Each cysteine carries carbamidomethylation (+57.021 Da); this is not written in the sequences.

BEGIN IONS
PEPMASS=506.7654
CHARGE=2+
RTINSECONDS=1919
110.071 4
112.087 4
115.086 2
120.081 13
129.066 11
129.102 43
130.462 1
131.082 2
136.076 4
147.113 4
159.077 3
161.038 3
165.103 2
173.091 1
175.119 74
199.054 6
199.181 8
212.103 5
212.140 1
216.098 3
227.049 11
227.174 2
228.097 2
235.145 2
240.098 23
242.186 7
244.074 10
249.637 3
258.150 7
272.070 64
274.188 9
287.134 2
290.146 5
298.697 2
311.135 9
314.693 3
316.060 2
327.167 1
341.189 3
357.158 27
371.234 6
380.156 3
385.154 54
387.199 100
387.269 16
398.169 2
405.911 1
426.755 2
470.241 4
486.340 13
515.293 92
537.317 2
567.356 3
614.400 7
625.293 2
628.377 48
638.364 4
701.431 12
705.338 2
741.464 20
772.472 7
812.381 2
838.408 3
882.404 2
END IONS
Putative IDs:
1) CQ(-17.03)LIKPDR | 90%
Modifications: ammonia loss on Q2 | Molecular formula: C43H73N13O13S | Theoretical neutral mass: 1011.5172 Da | Error: -0.9 ppm | Matched intensity: 67% | Cleavages seen: 6 of 7 | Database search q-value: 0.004
Annotated peaks: immonium R-NH3 112.09; y1 175.12; internal LI-CO 199.18; internal LI 227.17; internal IK 242.19; a2 244.07; y4-NH3 2+ 249.64; y4 2+ 258.15; b2 272.07; y2 290.15; y5 2+ 314.69; a3 357.16; y6 2+ 371.23; b3 385.15; y3 387.20; y4 515.29; y5 628.38; y6 741.46; b7 838.41

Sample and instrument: Biological source: Homo sapiens. Recorded for this sample: strain: ARPE-19; material: late endosomes; genotype: wild type. Proteins were cut into peptides with trypsin. Instrument for these spectra: Q Exactive HF.